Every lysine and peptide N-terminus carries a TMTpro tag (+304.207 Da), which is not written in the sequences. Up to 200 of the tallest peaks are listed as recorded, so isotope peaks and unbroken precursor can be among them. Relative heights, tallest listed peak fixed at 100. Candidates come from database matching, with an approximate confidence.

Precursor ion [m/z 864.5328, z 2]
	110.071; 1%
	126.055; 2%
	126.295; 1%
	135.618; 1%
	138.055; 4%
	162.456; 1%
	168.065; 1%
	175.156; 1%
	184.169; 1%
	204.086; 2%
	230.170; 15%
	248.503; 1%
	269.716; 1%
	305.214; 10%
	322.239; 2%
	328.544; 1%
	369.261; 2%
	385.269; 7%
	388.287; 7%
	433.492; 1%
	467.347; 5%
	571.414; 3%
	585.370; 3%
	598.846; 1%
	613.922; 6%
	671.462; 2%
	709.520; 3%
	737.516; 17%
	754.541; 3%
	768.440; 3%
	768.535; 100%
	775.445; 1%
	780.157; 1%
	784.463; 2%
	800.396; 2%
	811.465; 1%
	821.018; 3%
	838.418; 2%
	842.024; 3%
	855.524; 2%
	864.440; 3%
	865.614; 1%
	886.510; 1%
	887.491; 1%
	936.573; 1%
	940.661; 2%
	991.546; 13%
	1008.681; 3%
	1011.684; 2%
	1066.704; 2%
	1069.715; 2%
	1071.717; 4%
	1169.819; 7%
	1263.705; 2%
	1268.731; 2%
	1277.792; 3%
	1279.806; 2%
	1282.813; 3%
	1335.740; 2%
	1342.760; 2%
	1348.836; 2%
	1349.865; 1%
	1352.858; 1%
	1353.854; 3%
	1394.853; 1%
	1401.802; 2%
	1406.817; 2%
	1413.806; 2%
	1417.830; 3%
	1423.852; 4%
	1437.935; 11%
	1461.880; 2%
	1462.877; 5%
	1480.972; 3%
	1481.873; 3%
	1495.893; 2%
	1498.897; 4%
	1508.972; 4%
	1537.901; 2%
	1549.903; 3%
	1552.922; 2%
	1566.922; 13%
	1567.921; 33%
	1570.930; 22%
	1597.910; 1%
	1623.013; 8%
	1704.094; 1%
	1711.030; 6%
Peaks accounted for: y7 at 991.546 | b1 +K at 737.516 | b2 +K at 1169.819 | b5 +GPN at 1437.935 | b6 +A at 1508.972 | b7 +N at 1623.013 | a1 at 709.520 | a6 at 1480.972 | precursor-H2O²⁺ at 855.524 | cleaved tag at 305.214
Ranked matches:
  KKGPNANS 95%
Mods: only the fixed ones
Chemical formula: C57[13C]21H133N15[15N]6O21
Calculated mass: 1727.0512 Da
Error: -0.1 ppm
Matched intensity: 18%
Organism: Mus musculus
Observed mass: 1727.051 Da

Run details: The sample was obtained from Mus musculus. Sample conditions: strain: C57BL/6J; genotype: wild type; mixed in run: ages 6, 15, 24 and 30 months. Digestion enzyme: trypsin. The instrument was Orbitrap Fusion Lumos.